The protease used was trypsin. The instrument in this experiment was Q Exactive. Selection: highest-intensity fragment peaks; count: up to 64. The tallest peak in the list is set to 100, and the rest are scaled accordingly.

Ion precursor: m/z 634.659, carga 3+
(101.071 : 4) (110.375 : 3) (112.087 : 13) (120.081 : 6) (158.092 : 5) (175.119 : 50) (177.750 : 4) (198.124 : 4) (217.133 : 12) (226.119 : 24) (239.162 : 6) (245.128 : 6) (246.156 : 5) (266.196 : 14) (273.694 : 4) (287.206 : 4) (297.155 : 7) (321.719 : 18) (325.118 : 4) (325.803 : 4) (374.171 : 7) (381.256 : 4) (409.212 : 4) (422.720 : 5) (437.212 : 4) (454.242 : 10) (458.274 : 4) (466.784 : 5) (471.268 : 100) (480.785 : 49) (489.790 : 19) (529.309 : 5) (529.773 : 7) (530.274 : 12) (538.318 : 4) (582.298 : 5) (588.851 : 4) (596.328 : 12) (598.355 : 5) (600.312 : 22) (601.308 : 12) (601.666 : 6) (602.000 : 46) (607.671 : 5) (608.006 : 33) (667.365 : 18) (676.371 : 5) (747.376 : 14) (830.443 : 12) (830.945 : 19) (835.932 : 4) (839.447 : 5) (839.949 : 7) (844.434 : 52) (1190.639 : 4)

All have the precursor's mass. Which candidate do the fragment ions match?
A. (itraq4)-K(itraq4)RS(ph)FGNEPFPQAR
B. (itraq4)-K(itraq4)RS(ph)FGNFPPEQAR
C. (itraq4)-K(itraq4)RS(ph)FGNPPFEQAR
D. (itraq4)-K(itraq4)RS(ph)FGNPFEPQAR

Answer: D
b and y ions with a match: 7 for A, 7 for B, 7 for C and 9 for D.

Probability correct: 99%
Peak identities: 101.07 -> imm(Q), 112.09 -> imm(R-NH3), 120.08 -> imm(F), 158.09 -> y1-NH3, 175.12 -> y1, 198.12 -> int. PQ-CO, 217.13 -> int. PF-CO, 226.12 -> int. PQ, 245.13 -> int. PF, 246.16 -> y2, 287.21 -> b2^2+, 297.16 -> int. PQA, 321.72 -> b3-H3PO4^2+, 374.17 -> int. PFE, 422.72 -> y7^2+, 454.24 -> y4-NH3, 471.27 -> y4, 480.79 -> b6-H3PO4^2+, 529.31 -> b7-H3PO4^2+, 529.77 -> b6^2+, 582.30 -> y5-H2O, 600.31 -> y5, 602.00 -> p-H3PO4^3+, 667.37 -> b9-H3PO4^2+, 747.38 -> y6, 844.43 -> y7